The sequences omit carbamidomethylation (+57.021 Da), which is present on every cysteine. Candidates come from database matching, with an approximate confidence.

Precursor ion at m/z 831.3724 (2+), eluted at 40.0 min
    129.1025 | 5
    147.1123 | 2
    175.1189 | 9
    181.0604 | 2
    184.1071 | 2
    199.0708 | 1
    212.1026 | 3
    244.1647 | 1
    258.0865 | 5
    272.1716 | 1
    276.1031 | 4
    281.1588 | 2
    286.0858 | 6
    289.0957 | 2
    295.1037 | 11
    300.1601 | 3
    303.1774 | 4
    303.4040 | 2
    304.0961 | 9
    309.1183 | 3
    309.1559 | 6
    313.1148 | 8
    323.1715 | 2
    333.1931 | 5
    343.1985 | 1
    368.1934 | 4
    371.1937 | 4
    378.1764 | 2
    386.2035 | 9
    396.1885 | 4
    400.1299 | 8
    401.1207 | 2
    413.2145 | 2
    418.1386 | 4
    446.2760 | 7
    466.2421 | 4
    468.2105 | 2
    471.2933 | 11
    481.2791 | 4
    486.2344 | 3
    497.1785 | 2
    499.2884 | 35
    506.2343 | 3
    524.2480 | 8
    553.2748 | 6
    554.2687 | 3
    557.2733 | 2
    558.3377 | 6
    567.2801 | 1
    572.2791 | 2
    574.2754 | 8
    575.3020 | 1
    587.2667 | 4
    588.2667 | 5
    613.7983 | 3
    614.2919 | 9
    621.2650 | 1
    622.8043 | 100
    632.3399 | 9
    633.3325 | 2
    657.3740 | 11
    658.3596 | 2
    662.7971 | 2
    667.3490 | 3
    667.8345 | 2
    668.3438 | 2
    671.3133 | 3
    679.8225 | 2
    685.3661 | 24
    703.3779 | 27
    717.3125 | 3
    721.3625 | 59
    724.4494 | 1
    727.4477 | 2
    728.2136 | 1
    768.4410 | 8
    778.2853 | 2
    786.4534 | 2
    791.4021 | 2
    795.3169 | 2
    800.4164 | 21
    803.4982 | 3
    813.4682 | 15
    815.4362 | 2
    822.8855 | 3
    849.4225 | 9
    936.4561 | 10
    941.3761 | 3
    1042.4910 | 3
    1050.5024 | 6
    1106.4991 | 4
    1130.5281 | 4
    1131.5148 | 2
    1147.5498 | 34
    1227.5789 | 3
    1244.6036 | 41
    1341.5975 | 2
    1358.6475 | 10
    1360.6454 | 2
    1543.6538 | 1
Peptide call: E(+14.02)CNPPNSQPASYQR
Confidence: strong, 90%
Modifications: methylation on E1
Formula: C68H104N22O25S
Share of listed intensity explained: 54%
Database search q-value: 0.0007
Protein match: Peptidyl-prolyl cis-trans isomerase G (PPIG, Q13427)
Taxon: Homo sapiens
Precursor neutral mass: 1660.730 Da
Fragment assignments:
mz,ion
175.1189,y1
184.1071,int(NP-CO)
212.1026,int(NP)
276.1031,a2
286.0858,b2-H2O
303.1774,y2
304.0961,b2
309.1559,int(NPP)
396.1885,int(PPNS)
400.1299,b3-H2O
418.1386,b3
466.2421,y3
497.1785,b4-H2O
524.2480,int(PPNSQ)
553.2748,y4
574.2754,y10²⁺
613.7983,y11-H2O²⁺
614.2919,y11-NH3²⁺
622.8043,y11²⁺
671.3133,y12-NH3²⁺
679.8225,y12²⁺
721.3625,y6
795.3169,b7-H2O
849.4225,y7
936.4561,y8
941.3761,b8
1050.5024,y9
1130.5281,y10-NH3
1147.5498,y10
1227.5789,y11-NH3
1244.6036,y11
1358.6475,y12

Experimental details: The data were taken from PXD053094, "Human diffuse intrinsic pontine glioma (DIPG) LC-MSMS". organism=Homo sapiens. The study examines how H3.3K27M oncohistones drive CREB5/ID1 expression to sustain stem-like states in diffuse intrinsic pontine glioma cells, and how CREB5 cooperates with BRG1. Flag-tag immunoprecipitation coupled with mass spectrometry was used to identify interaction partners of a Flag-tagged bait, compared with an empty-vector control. Sample details: material: anti-Flag immunoprecipitate from whole-cell lysate; extract: Flag affinity pull-down, SDS-PAGE gel bands. For digestion, trypsin was used. MS/MS on Q Exactive HF, fragmentation by HCD.